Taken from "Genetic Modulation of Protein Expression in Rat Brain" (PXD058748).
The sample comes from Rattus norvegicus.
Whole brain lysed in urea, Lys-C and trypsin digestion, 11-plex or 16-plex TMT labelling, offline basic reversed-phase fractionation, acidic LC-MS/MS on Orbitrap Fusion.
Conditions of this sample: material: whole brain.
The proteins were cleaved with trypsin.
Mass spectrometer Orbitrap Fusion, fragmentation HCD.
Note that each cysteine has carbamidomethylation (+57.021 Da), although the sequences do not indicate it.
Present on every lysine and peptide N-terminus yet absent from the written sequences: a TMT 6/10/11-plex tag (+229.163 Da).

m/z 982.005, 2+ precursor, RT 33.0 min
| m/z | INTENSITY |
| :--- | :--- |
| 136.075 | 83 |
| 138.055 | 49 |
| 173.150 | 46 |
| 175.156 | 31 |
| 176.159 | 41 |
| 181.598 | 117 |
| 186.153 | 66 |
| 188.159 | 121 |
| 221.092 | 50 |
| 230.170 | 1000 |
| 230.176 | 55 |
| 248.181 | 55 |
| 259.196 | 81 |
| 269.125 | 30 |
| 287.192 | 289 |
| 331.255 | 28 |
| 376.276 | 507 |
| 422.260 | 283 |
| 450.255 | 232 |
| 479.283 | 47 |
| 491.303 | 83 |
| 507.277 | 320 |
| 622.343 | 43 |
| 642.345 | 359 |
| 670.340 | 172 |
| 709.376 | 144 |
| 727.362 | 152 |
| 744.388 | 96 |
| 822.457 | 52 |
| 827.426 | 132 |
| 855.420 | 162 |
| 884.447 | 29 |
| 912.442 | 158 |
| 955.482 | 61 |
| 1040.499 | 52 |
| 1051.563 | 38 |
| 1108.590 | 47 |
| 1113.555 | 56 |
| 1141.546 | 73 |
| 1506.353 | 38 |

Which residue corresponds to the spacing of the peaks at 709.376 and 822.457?
The two peaks differ by 113.081; this matches leucine or isoleucine (L/I), residue mass 113.084.

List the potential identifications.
{"GYGYGQGAGTLSMDK": "99%"}

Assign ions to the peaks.
y1 at 376.276, y2 at 491.303, y3 at 622.343, y4 at 709.376, y5 at 822.457, y8 at 1051.563, y9 at 1108.590, b1 at 287.192, b2 at 450.255, b3 at 507.277, b4 at 670.340, b5 at 727.362, b6 at 855.420, b7 at 912.442, b9 at 1040.499, b10 at 1141.546, a1 at 259.196, a2 at 422.260, a3 at 479.283, a4 at 642.345, a6 at 827.426, a7 at 884.447, a10 at 1113.555, internal YG at 221.092, imm. Y at 136.075, tag ion at 230.170

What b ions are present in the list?
b1, b2, b3, b4, b5, b6, b7, b9 and b10.

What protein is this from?
Cysteine and glycine-rich protein 1 (Csrp1, P47875), residues 70 to 84.